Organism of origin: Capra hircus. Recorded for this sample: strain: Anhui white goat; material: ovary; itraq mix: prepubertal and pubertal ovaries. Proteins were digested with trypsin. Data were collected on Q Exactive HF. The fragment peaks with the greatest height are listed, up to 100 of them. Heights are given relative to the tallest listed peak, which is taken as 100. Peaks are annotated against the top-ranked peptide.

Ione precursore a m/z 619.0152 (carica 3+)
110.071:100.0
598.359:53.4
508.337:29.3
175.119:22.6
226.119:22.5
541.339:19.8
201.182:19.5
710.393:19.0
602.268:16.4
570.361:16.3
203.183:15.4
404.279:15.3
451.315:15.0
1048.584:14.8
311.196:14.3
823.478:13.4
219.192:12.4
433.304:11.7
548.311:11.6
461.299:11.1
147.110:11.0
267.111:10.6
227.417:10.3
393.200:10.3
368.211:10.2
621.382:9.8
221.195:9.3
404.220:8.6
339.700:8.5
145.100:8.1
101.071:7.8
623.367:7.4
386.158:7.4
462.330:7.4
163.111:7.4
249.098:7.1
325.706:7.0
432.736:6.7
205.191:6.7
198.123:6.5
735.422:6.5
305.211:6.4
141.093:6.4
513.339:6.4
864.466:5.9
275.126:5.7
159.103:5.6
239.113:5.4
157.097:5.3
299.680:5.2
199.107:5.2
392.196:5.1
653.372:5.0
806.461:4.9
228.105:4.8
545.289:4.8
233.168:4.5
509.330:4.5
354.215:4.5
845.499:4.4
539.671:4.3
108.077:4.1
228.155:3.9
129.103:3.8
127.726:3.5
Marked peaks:
451.315  y1
623.367  y2
710.393  y3
823.478  y4
1048.584  y6
404.279  b1
541.339  b2
339.700  b3(2+)
404.220  b4(2+)
433.304  y1-18
513.339  a2
101.071  imm Q
110.071  imm H
305.211  cleaved tag
Hits:
1. (+304.21)-VHHEPQLSD(+57.02)K(+304.21) (prob. 50%)
2. (+304.21)-VH(+57.02)HEPQLSDK(+304.21) (prob. 10%)
The site of the modification is ambiguous.